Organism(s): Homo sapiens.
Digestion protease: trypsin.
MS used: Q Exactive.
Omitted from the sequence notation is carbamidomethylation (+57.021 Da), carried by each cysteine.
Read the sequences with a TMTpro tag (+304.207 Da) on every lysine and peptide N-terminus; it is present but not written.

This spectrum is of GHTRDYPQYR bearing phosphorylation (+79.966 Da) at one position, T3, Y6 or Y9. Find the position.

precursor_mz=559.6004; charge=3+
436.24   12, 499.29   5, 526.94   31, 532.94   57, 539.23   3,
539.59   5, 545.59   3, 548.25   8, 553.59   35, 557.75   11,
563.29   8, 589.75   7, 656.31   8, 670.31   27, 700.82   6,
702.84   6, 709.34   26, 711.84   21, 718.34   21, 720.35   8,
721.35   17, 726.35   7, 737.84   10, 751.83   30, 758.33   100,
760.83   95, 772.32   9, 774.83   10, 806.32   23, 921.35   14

Agreement with b(5)²⁺ at 436.24, y(5) at 806.32 and y(6) at 921.35 is found for Y6 but not for T3. b(6)²⁺ at 557.75, y(4) at 563.29 and b(8)²⁺ at 670.31 can be explained by Y6 but not by Y9. The site is Y6, and the peptide is written GHTRDY[+79.9663]PQYR.

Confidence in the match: 99%
Explained peaks: 436.24: b(5)²⁺; 499.29: b(2); 526.94: prec-H3PO4³⁺; 539.23: y(7)²⁺; 553.59: prec-H2O³⁺; 557.75: b(6)²⁺; 563.29: y(4); 589.75: y(8)²⁺; 670.31: b(8)²⁺; 806.32: y(5); 921.35: y(6)